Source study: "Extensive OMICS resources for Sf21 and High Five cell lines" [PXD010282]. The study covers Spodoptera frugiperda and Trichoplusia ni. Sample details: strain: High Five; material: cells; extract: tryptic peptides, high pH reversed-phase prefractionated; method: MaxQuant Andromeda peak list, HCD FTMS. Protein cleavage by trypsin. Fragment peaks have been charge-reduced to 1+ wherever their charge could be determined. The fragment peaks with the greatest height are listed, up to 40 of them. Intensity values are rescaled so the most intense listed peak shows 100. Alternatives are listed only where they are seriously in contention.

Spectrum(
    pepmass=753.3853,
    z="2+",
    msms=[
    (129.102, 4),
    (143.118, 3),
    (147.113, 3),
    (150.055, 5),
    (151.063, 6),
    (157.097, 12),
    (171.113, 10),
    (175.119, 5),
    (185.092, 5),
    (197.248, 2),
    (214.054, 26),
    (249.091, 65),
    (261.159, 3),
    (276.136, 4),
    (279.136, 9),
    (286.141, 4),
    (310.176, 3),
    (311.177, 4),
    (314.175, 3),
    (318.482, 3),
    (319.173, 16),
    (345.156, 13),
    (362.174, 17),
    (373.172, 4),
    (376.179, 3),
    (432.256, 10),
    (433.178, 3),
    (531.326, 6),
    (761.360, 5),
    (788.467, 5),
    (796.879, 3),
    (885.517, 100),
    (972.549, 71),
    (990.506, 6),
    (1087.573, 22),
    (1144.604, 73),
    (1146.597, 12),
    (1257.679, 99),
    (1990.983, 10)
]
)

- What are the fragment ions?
  143.118: LG-CO internal, 171.113: LG internal, 175.119: y(1), 185.092: b(2)-CH4SO, 249.091: b(2), 286.141: LGD internal, 319.173: y(3), 362.174: b(3), 373.172: LGDS internal, 432.256: y(4), 433.178: M(ox)LGD internal, 531.326: y(5), 788.467: y(8), 885.517: y(9), 972.549: y(10), 1087.573: y(11), 1144.604: y(12), 1257.679: y(13)

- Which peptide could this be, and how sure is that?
  TM(ox)LGDSPGSLVIGSR (0.99)

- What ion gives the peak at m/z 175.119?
  m/z 175.119 is assigned as y(1), that is, the last residue (R), charge 1+.